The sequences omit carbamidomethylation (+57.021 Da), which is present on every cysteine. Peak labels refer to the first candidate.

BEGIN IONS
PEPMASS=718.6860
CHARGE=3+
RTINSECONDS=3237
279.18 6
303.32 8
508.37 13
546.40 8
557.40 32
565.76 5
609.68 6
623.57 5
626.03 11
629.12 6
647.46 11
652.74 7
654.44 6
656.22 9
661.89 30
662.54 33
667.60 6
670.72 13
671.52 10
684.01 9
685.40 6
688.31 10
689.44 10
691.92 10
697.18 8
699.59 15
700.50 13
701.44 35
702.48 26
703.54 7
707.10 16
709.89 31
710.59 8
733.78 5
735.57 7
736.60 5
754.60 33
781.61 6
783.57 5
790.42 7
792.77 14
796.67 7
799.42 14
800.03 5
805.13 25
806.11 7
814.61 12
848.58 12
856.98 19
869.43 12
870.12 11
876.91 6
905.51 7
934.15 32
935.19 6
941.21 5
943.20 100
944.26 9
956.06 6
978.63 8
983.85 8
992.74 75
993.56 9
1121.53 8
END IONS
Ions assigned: 557.40: y5, 814.61: y8 +GSL, 754.60: y17++, 805.13: y18++ +T, 869.43: y19++ +E, 943.20: y20++ +F, 992.74: y21++ +V, 546.40: b5, 647.46: b6 +T, 699.59: b16++, 799.42: b18++ +SL, 941.21: b21++ +PGE, 934.15: y20-H2O++, 661.89: b15-H2O++, 670.72: y6 or b15++
Best candidate: AVVFETGEAGAASGAGSLPGEVR with a sodium ion in place of a proton (+21.982 Da) (unlocalised) (low)

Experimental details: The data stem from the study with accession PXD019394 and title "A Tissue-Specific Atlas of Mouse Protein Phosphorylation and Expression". In terms of species, the sample is from Mus musculus. Sample conditions: run type: fraction series; material: brain; extract: whole proteome, in-gel tryptic digest; fraction: 2. Enzyme used for proteolysis: trypsin. Run on LTQ Orbitrap, fragmented with CID. Fragments were measured at unit resolution, so match them within 0.5 m/z.